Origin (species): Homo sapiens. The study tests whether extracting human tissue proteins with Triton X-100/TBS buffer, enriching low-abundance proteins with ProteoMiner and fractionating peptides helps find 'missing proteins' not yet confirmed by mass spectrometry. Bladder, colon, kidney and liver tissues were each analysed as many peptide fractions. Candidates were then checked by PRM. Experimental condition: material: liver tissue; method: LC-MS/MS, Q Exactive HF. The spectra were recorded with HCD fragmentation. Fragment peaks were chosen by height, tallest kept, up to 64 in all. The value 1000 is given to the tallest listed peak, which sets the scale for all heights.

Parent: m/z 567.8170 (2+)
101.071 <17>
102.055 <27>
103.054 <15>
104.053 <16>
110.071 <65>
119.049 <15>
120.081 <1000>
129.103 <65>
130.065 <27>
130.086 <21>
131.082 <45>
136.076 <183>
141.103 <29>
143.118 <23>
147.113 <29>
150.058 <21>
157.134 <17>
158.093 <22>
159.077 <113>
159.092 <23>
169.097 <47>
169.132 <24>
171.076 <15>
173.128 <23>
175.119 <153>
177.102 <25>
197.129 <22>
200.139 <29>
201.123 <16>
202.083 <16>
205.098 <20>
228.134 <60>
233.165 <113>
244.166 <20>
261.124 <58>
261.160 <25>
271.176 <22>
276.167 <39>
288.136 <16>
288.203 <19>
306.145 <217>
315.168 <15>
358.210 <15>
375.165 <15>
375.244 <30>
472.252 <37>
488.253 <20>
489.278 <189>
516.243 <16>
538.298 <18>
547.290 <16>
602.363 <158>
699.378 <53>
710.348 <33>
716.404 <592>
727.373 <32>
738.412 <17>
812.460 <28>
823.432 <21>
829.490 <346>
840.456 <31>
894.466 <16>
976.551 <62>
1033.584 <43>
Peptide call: TGFININSLR (confidence 0.99)
PTMs: none | Chemical formula: C50H83N15O15 | Error: +0.1 ppm | Bonds covered: 8 of 9 | Protein match: Argininosuccinate synthase (ASS1, P00966) | Organism: Homo sapiens | Stretches of unproven order: N7-S8
Fragment annotation:
imm F: 120.081
a2: 131.082
y1-NH3: 158.093
b2: 159.077
int(SL-CO): 173.128
y1: 175.119
int(GF-CO): 177.102
int(IN-CO): 200.139
int(SL): 201.123
int(NS): 202.083
int(GF): 205.098
int(IN): 228.134
int(FI-CO): 233.165
int(FI): 261.160
y2-NH3: 271.176
b3-H2O: 288.136
y2: 288.203
b3: 306.145
int(INS): 315.168
y3-NH3: 358.210
y4-NH3: 472.252
y4: 489.278
b5-NH3: 516.243
y5: 602.363
y6-NH3: 699.378
y6: 716.404
y7-NH3: 812.460
y7: 829.490
y8: 976.551
y9: 1033.584